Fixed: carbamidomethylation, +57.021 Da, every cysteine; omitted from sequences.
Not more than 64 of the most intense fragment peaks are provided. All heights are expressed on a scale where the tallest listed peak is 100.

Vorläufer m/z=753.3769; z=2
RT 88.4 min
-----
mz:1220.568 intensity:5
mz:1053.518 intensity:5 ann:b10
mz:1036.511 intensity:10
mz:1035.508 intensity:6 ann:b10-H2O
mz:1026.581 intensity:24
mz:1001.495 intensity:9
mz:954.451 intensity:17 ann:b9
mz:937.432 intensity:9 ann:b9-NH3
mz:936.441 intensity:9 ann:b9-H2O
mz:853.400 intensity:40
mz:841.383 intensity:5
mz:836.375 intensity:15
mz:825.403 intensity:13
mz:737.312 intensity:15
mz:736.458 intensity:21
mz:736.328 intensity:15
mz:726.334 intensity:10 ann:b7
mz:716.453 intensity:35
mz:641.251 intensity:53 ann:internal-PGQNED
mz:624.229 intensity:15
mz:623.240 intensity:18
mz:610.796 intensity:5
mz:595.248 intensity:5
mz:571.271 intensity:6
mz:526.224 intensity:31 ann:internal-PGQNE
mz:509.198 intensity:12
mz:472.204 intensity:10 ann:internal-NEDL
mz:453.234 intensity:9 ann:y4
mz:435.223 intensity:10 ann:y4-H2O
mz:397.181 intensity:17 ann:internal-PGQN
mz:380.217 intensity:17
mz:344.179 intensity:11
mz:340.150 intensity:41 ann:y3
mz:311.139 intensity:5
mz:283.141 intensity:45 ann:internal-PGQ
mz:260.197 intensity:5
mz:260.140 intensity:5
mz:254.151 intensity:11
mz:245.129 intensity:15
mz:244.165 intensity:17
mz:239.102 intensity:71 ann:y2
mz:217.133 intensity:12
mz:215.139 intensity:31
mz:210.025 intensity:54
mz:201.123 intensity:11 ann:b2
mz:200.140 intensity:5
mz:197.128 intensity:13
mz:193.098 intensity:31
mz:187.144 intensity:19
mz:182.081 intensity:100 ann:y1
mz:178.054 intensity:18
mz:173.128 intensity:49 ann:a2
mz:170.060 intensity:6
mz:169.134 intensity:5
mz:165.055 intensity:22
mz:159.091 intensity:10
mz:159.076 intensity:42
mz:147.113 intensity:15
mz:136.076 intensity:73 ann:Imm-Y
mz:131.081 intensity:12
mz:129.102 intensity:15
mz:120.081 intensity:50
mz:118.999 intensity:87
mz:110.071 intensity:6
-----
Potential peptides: {"SLPGQNEDLVLTGY": "99%"}
Chemical formula: C66H104N16O24
Calculated monoisotopic mass: 1504.7409 Da
Precursor error: -1.1 ppm
Protein: Cystatin-A (CSTA, P01040)
Species: Homo sapiens
Observed mass: 1504.739 Da
Specificity: one end was not made by the enzyme

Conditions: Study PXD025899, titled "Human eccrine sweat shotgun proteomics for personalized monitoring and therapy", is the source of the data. Origin (species): Homo sapiens. Sample conditions: run type: pooled QC. Protease: trypsin. The mass spectrometer used was Q Exactive Plus, with HCD as the fragmentation method.